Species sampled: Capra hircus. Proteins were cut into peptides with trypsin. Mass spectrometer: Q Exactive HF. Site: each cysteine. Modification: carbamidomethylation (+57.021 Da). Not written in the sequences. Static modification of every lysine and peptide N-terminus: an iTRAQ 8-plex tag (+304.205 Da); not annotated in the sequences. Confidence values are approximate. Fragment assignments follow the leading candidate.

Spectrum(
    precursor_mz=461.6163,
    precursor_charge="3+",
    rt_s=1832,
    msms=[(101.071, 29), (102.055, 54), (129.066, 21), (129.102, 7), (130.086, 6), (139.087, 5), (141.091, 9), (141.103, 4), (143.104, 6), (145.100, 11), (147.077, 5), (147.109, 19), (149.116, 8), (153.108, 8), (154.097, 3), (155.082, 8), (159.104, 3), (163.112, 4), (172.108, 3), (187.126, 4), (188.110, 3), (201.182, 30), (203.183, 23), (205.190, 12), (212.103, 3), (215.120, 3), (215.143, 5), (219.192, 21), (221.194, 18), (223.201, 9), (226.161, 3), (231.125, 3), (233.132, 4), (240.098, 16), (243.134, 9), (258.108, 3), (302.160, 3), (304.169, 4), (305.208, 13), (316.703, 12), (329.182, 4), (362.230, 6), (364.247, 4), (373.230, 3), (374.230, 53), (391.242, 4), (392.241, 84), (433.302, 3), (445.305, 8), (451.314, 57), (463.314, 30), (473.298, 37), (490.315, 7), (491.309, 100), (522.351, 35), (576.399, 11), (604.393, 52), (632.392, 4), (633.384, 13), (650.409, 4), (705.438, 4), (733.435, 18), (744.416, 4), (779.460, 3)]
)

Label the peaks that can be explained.
y1 = 451.314 | y1^2 = 226.161 | y2 = 522.351 | y3 = 650.409 | b1 = 392.241 | b2 = 491.309 | b3 = 604.393 | b4 = 733.435 | y1-18 = 433.302 | y3-17 = 633.384 | b2-18 = 473.298 | a1 = 364.247 | a2 = 463.314 | a3 = 576.399 | a4 = 705.438 | int EQ-18 = 240.098 | int LE = 243.134 | int EQ = 258.108 | imm. Q = 101.071 | imm. E = 102.055 | cleaved tag = 305.208

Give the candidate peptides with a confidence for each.
SVLEQAK (0.99)

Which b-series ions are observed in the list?
b1, b2, b3 and b4.

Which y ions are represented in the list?
y1, y2 and y3.

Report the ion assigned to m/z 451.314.
The identity of the m/z 451.314 peak is y1: the last residue (K), charge 1+.